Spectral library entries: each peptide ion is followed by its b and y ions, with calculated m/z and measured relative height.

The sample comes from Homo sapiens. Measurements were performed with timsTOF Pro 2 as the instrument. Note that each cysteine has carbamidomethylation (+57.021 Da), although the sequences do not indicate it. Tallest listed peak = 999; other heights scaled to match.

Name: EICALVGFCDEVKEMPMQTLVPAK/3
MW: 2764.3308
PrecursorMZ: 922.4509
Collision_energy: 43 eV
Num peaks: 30
315.20 999 y3
403.16 319 b3
414.27 283 y4
474.20 544 b4
492.78 376 y9 2+
558.30 401 y10 2+
587.29 476 b5
628.40 380 y6
686.35 283 b6
686.87 437 y12 2+
736.40 638 y13 2+
743.38 193 b7
756.46 193 y7
825.88 233 b14 2+
887.50 193 y8
890.44 168 b8
938.45 279 y16 2+
984.55 501 y9
1011.99 480 y17 2+
1040.50 992 y18 2+
1069.47 154 b18 2+
1090.03 240 y19 2+
1115.60 32 y10
1146.58 358 y20 2+
1182.09 200 y21 2+
1226.07 258 b21 2+
1244.64 147 y11
1262.11 215 y22 2+
1372.73 72 y12
1650.75 36 b14

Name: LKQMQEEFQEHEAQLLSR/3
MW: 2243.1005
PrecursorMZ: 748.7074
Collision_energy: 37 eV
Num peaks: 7
605.81 989 y10 2+
616.38 359 y5
629.34 650 b5
679.35 815 y11 2+
687.41 718 y6
816.46 553 y7
953.52 999 y8

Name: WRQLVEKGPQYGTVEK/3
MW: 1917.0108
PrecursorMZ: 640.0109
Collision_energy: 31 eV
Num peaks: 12
276.16 799 y2
533.29 999 y5
584.33 573 b4
683.40 417 b5
812.44 591 b6
821.94 591 b14 2+
824.41 530 y7
886.46 573 b15 2+
921.47 591 y8
940.54 113 b7
978.49 382 y9
997.56 330 b8

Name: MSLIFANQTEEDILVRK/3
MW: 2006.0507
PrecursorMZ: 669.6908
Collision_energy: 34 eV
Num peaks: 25
219.08 269 b2
303.21 338 y2
332.16 342 b3
402.28 365 y3
445.25 338 b4
515.37 338 y4
551.81 377 y9 2+
615.84 242 y10 2+
628.45 85 y5
663.35 292 b6
672.86 519 y11 2+
708.38 500 y12 2+
743.48 461 y6
777.40 131 b7
781.91 645 y13 2+
838.45 999 y14 2+
872.52 230 y7
895.00 254 y15 2+
905.45 200 b8
938.51 369 y16 2+
1001.56 104 y8
1006.50 150 b9
1102.61 242 y9
1230.67 146 y10
1415.75 104 y12

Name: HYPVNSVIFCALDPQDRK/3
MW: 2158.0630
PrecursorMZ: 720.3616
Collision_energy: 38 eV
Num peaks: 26
301.13 992 b2
303.21 308 y2
322.18 650 y5 2+
418.24 540 y3
471.75 493 y8 2+
497.25 329 b4
529.28 951 b9 2+
546.30 643 y4
551.77 684 y9 2+
611.29 335 b5
625.30 732 y10 2+
643.35 479 y5
698.33 397 b6
758.38 540 y6
797.39 493 b7
831.92 835 y14 2+
871.46 376 y7
910.48 999 b8
929.98 807 y16 2+
942.50 513 y8
1057.55 370 b9
1102.53 267 y9
1249.60 581 y10
1288.61 513 b11
1362.68 294 y11
1516.73 363 b13

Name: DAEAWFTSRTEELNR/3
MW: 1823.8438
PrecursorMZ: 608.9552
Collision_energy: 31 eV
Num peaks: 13
289.16 582 y2
316.11 543 b3
387.15 320 b4
402.25 344 y3
502.76 524 y8 2+
531.29 500 y4
553.28 606 y9 2+
573.23 359 b5
626.82 539 y10 2+
719.86 713 y11 2+
755.38 999 y12 2+
761.38 252 y6
819.90 330 y13 2+